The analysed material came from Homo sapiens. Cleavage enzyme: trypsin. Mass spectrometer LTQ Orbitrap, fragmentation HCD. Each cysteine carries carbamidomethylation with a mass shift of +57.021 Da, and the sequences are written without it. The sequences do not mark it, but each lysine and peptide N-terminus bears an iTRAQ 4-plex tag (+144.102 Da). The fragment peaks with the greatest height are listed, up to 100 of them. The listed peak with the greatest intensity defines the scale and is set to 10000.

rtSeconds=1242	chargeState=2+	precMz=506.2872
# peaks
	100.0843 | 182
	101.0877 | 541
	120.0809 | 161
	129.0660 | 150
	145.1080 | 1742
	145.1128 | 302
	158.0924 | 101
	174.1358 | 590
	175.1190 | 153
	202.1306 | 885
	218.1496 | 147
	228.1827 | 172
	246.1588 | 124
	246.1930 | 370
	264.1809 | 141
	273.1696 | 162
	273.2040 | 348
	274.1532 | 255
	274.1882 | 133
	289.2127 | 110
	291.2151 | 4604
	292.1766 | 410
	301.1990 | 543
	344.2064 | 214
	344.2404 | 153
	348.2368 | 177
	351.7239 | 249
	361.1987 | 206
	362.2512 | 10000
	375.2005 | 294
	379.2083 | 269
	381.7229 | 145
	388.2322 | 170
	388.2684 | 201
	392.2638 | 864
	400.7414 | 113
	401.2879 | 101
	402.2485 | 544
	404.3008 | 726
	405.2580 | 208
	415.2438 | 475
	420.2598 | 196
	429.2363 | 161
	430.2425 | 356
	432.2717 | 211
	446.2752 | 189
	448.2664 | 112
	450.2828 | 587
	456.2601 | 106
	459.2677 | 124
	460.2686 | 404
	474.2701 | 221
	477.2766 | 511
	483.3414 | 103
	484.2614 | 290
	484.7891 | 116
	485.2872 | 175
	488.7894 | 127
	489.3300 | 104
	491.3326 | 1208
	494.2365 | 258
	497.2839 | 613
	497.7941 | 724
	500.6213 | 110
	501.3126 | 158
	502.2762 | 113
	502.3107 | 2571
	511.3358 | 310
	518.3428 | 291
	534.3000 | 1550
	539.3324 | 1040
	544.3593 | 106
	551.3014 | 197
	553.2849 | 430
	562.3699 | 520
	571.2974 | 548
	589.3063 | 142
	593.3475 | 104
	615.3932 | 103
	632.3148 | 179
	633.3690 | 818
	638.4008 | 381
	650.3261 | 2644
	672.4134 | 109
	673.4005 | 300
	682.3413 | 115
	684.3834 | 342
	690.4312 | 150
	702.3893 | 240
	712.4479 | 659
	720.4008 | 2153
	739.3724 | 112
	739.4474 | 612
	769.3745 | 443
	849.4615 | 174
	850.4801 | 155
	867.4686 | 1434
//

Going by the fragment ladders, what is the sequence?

The 2+ precursor at m/z 506.2872 corresponds to a neutral mass of 1010.560 Da.

From the C-terminus, the y series, with water plus one proton (19.018) as its origin:
y1 291.2151: +272.1973 = K(+144.10)
y2 362.2512: +71.0361 = A
y3 477.2766: +115.0254 = D
y4 534.3000: +57.0234 = G
y5 633.3690: +99.0690 = V
y6 720.4008: +87.0318 = S
Final y -> MH+: 291.17 = F with the terminal +144.10

Reading the b ions from the N-terminus, with a proton (1.007) as the start:
b1 292.1766: +291.1693 = F with the terminal +144.10
b2 379.2083: +87.0317 = S
b ion 650.3261: +271.1178 = perhaps D + R (order unknown)
Last b ion to whole peptide (MH+, less water): 343.23 = perhaps A + K(+144.10) (order unknown)

FSVGDAK is the matched peptide, and its calculated mass is 1010.564 Da.

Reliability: 0.99
Peak labels: 120.0809 (immonium F) | 145.1080 (tag ion) | 264.1809 (a1) | 273.2040 (y1-18) | 274.1882 (y1-17) | 291.2151 (y1) | 292.1766 (b1) | 344.2404 (y2-18) | 361.1987 (b2-18) | 362.2512 (y2) | 379.2083 (b2) | 450.2828 (a3) | 459.2677 (y3-18) | 460.2686 (b3-18) | 477.2766 (y3) | 497.2839 (p-18^2) | 534.3000 (y4) | 632.3148 (b5-18) | 633.3690 (y5) | 650.3261 (b5) | 702.3893 (y6-18) | 720.4008 (y6)